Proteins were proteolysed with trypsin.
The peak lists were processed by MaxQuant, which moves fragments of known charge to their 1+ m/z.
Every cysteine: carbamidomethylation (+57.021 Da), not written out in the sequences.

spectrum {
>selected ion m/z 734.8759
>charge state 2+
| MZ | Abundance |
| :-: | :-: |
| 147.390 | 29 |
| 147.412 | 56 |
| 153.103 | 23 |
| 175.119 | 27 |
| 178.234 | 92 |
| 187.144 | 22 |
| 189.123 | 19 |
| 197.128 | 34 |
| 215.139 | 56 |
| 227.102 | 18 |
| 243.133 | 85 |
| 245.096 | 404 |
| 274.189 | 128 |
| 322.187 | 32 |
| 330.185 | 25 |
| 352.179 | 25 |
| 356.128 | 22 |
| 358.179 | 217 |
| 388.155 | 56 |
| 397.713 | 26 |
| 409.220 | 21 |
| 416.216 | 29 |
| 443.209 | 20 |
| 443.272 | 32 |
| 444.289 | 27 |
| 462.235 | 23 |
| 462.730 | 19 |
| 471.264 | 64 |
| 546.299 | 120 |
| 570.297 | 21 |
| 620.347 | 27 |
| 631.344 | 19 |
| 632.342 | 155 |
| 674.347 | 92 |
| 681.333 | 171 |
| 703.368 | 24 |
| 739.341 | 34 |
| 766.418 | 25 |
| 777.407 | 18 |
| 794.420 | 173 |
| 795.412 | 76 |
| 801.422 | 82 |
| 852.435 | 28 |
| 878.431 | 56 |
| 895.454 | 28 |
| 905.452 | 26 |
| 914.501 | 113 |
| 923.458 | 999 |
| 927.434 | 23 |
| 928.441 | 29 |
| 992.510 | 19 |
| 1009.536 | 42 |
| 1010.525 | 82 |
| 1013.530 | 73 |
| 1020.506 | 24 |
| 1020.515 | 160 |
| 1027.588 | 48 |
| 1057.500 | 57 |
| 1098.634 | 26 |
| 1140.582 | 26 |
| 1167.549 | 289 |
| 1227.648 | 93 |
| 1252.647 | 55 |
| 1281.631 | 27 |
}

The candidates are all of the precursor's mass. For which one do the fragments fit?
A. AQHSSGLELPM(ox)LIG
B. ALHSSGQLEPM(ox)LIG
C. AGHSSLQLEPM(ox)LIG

B, namely ALHSSGQLEPM(ox)LIG. b and y ions with a match: 7 for A, 11 for B and 9 for C.

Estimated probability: 0.99
Fragment annotation:
y2	189.123
y5	546.299
b3	322.187
b4	409.220
b7	681.333
b8	794.420
b8 2+	397.713
b9	923.458
b9 2+	462.235
b10	1020.515
b11	1167.549
b9-H2O	905.452
a8	766.418
internal LE-CO	215.139
internal EP	227.102
internal LE	243.133
internal PM(ox)	245.096
internal PM(ox)L	358.179
internal PM(ox)LI	471.264